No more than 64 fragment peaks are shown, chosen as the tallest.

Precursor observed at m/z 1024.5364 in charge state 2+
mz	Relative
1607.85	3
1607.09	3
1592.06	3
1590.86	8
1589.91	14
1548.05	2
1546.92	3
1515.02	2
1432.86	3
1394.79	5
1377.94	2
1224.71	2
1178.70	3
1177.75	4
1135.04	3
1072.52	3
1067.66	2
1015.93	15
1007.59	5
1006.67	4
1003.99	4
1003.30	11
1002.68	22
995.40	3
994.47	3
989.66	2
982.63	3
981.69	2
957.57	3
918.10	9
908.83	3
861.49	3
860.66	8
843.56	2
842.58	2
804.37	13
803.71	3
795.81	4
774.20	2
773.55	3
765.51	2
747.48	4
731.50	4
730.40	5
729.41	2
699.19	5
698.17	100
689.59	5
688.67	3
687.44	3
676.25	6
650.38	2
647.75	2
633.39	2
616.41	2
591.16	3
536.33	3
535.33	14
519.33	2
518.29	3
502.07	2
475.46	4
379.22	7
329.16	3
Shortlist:
1. TINIPDTVGYNLPDRFGR: 99%
Modified residues: none | Theoretical neutral mass: 2047.0487 Da | Explained intensity: 54% | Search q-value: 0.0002 | Neutral mass: 2047.058 Da | Order not fixed by the main ion series: T1-N3, P5-D6, T7-L12, F16-R18
Interpreted peaks:
329.16: b3
379.22: y3
518.29: y4-NH3
535.33: y4
536.33: y4 isotope
633.39: y5-NH3
650.38: y5
698.17: y12++
729.41: y6-H2O
730.40: y6-NH3
747.48: y6
804.37: y14++
843.56: y7-NH3
957.57: y8-NH3
1015.93: precursor-H2O++
1394.79: y12
1589.91: y14-NH3
1590.86: y14-NH3 isotope

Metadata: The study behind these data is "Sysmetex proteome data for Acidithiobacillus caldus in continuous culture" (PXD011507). Material from Acidithiobacillus caldus was analysed. Sample details: strain: DSM 8584; genome: GCF_000175575.2; setting: axenic continuous culture, 38 °C; medium: Mackintosh basal salt medium with 5 mM potassium tetrathionate, pH 2.0. enzyme=trypsin. Spectra were acquired by CID fragmentation; the instrument was LTQ Orbitrap Elite. Expect fragment mass errors of up to 0.5 m/z.